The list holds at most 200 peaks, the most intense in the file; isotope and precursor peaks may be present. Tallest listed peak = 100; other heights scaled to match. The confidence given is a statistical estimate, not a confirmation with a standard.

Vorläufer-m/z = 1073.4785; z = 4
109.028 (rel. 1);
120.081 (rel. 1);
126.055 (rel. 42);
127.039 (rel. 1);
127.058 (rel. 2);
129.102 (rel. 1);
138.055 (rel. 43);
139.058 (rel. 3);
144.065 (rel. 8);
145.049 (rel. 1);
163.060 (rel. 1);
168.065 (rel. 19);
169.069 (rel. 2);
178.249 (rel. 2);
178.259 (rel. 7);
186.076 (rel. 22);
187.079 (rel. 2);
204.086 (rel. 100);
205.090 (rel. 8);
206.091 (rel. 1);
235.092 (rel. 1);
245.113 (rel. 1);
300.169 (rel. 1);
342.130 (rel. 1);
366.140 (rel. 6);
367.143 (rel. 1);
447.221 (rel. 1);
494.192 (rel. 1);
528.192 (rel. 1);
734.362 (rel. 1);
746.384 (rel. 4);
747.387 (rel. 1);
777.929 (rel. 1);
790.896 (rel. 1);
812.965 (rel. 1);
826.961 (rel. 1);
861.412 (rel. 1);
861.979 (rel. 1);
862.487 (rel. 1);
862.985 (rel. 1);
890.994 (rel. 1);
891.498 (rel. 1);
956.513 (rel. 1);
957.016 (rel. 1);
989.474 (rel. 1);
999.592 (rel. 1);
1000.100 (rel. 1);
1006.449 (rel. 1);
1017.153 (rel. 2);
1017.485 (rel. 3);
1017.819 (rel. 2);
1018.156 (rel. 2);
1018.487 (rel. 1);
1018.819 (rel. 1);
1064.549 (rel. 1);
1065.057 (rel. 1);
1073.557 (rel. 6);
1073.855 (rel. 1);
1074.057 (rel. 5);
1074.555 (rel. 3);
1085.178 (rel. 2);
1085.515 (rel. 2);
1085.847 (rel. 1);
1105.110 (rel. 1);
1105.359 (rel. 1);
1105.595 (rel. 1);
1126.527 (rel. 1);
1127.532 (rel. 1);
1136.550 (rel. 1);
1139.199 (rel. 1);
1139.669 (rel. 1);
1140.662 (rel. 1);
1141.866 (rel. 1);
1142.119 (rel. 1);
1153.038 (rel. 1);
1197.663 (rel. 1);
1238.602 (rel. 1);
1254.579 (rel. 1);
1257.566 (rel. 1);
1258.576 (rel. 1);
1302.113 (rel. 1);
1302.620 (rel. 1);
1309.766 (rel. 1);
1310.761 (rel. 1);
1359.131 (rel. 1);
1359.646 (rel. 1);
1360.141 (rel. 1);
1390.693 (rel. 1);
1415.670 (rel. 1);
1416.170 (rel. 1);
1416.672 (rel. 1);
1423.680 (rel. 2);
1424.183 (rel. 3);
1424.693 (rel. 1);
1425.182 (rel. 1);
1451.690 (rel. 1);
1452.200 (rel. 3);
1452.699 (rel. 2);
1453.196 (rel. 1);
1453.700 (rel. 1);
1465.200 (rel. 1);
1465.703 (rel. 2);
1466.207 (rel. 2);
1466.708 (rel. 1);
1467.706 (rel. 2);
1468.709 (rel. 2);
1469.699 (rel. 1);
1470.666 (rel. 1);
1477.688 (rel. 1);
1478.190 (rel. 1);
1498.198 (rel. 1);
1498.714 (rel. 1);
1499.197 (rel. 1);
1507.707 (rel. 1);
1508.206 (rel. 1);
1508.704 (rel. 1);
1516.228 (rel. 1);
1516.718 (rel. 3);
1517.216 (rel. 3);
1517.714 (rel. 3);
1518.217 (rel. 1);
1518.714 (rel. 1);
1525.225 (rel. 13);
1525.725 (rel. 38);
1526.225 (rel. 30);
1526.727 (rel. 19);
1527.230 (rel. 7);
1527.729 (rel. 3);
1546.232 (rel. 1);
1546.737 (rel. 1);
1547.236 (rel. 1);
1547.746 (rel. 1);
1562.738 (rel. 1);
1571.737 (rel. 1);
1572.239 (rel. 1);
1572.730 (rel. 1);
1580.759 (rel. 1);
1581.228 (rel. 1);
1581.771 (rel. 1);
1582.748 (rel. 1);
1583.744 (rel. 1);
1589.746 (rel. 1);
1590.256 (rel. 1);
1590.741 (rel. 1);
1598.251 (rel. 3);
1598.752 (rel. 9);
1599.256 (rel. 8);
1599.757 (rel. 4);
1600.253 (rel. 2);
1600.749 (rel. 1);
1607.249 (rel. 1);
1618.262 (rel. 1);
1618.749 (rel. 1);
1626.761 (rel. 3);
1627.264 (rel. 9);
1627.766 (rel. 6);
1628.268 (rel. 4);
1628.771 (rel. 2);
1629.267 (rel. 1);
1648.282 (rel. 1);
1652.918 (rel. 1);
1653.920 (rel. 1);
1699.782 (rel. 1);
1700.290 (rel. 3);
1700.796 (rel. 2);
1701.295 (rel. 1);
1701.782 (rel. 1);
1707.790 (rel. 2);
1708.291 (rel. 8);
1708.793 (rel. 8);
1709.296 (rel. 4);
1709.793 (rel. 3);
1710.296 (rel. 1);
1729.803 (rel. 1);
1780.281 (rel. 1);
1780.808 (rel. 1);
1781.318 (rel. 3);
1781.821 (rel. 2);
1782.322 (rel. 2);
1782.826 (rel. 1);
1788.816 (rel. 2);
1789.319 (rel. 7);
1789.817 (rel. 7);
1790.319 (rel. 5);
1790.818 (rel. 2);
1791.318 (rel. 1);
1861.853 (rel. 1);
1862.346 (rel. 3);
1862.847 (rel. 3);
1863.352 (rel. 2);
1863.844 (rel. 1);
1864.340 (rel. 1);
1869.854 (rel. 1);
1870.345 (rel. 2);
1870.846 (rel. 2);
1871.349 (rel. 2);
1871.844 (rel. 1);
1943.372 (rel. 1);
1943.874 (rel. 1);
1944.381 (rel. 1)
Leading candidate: not identified
Observed mass: 4289.885 Da

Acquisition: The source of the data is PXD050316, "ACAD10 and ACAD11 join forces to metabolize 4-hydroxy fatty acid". The sample derives from Homo sapiens. The sample: material: cell lysate affinity pull-down; extract: anti-HA pull-down. Enzyme used for proteolysis: Glu-C. Run on Orbitrap Fusion Lumos, fragmented with HCD.